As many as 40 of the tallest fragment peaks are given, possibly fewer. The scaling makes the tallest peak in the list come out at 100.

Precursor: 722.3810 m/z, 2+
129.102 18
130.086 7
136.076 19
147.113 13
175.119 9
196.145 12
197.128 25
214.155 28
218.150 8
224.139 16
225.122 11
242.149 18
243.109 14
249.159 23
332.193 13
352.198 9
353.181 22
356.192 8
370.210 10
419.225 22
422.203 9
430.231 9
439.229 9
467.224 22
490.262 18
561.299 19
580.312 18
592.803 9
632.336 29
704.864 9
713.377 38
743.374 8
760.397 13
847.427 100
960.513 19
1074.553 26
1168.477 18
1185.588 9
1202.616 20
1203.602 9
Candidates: {"QLQNISQAAASGGAK": 0.99}
Matched intensity: 79%; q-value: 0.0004; Species: Mus musculus; Observed mass: 1442.747 Da
Ion assignments:
y1-H2O: 129.102
y1-NH3: 130.086
y1: 147.113
a2: 214.155
y2: 218.150
b2-H2O: 224.139
b2-NH3: 225.122
b2: 242.149
internal QN: 243.109
y4: 332.193
b3-H2O: 352.198
b3-NH3: 353.181
internal LQN: 356.192
b3: 370.210
y5: 419.225
b4-NH3: 467.224
y6: 490.262
y7: 561.299
b5-NH3: 580.312
y13-H2O 2+: 592.803
y8: 632.336
precursor-H2O 2+: 713.377
y9-NH3: 743.374
y9: 760.397
y10: 847.427
y11: 960.513
y12: 1074.553
y13-NH3: 1185.588
y13: 1202.616

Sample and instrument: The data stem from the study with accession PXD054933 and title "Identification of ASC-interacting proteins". Organism(s): Mus musculus. Recorded for this sample: material: bone marrow-derived macrophages; genotype: Asc knockout; treatment: LPS plus ATP; dose: LPS 500 ng/mL, ATP 5 mM; extract: anti-ASC immunoprecipitation. Digestion protease: trypsin. Instrument: Q Exactive HF; fragmentation: HCD.